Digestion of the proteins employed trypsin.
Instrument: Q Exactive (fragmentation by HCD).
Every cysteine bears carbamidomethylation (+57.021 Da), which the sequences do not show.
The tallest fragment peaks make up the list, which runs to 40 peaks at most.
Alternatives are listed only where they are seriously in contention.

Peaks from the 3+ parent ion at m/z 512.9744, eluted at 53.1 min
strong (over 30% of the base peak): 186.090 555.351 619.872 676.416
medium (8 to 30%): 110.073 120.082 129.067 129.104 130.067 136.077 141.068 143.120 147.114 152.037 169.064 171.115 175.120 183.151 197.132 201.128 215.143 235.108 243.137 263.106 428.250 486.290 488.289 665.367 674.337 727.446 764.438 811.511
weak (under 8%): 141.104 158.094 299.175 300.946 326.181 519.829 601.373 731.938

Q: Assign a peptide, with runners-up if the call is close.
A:
1) GQLEAARPLLALER (confidence 0.99)

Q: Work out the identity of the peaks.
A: 175.120 is y1 +R | 488.289 is y4 +ALE | 601.373 is y5 +L | 811.511 is y7 +PL | 519.829 is y9^2 +AR | 555.351 is y10^2 +A | 619.872 is y11^2 +E | 676.416 is y12^2 +L | 186.090 is b2 +GQ | 299.175 is b3 +L | 731.938 is y13-NH3^2 | 169.064 is b2-NH3 | 158.094 is a2 | 215.143 is internal LE-CO | 243.137 is internal LE

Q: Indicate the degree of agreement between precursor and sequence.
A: The expected m/z is 512.9667, making the error +14.9 ppm.

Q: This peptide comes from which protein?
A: Tumor necrosis factor alpha-induced protein 2 (TNFAIP2, Q03169), residues 89 to 102.

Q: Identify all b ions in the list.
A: b2 and b3.

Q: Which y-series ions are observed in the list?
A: y1, y4, y5, y7, y9, y10, y11 and y12.